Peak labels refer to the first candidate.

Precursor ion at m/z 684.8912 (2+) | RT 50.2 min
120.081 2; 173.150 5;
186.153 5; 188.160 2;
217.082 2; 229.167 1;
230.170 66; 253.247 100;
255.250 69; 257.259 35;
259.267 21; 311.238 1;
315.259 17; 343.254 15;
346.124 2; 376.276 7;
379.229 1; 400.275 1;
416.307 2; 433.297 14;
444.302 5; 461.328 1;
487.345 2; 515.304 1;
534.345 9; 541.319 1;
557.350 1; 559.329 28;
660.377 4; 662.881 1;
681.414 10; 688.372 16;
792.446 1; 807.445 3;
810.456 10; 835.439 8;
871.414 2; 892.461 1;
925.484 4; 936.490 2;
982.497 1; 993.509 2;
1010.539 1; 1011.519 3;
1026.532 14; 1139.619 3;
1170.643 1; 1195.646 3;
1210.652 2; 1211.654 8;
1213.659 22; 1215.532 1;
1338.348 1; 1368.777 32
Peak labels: y1 +K[+229.1629] (376.276), y2 +G (433.297), y3 +T (534.345), y4 +F (681.414), y5 +E (810.456), y6 +D (925.484), y7 +T (1026.532), b1 +[+229.1629]-I (343.254), b2 +T (444.302), b3 +D (559.329), b4 +E (688.372), b5 +F (835.439), b6 +T (936.490), b7 +G (993.509), y5-H2O (792.446), b3-H2O (541.319), a1 (315.259), a2 (416.307), a4 (660.377), a5 (807.445), prec (1368.777), int. TDE (346.124), imm F (120.081), whole tag (230.170)
Top hit: [+229.1629]-ITDEFTGK[+229.1629]
Estimated confidence: 0.99
PTMs: a TMT 6/10/11-plex tag on the N-terminus and a TMT 6/10/11-plex tag on K8
Molecular formula: C56[13C]8H103N11[15N]2O19
Calculated monoisotopic mass: 1367.7702 Da
Intensity explained: 48%
Cleavages seen: 7 of 7
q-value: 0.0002

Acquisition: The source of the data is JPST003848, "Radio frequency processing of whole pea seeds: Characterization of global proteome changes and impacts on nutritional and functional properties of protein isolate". The sample material stems from Lathyrus oleraceus subsp. oleraceus. Experimental condition: material: seed protein isolate. Proteins were digested with trypsin. The spectra were recorded on Q Exactive.